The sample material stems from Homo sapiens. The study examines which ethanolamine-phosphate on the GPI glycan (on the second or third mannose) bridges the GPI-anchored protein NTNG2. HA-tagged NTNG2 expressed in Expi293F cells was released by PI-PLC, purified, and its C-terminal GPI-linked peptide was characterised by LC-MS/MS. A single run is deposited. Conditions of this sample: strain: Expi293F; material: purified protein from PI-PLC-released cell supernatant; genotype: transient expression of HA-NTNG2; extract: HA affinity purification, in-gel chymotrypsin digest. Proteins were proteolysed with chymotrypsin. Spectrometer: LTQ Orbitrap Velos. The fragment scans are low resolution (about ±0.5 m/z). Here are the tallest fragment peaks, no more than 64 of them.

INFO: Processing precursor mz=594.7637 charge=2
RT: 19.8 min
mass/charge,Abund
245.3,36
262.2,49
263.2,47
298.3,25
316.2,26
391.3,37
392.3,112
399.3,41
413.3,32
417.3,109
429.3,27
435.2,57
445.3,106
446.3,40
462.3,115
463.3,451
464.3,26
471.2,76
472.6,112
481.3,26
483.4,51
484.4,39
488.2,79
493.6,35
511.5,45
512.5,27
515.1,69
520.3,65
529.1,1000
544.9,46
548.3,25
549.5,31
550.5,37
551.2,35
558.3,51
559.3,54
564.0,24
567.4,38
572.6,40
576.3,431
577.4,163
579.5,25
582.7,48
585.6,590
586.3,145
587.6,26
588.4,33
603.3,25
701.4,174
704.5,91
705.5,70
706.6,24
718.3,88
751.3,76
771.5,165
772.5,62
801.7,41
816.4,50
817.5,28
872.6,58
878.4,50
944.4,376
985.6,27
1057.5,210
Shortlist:
1. PNVC[Carbamidomethyl]DDDQLL: high
Mods: carbamidomethylation on C4
Molecular formula: C48H77N13O20S
Calculated mass: 1187.5129 Da
Mass error: -0.0 ppm
Cleavages seen: 7 of 9
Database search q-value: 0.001
Protein match: Netrin-G2 (NTNG2, Q96CW9)
Location: 453-462
Protein's organism: Homo sapiens
Observed mass: 1187.513 Da
Peak assignments:
- 245.3: y2+
- 471.2: b4+
- 488.2: y4+
- 558.3: a5+
- 585.6: prec-H2O++
- 603.3: y5+
- 701.4: b6+ or y6-NH3+
- 718.3: y6+
- 816.4: b7+
- 817.5: b7+ isotope
- 878.4: y7+
- 944.4: b8+
- 1057.5: b9+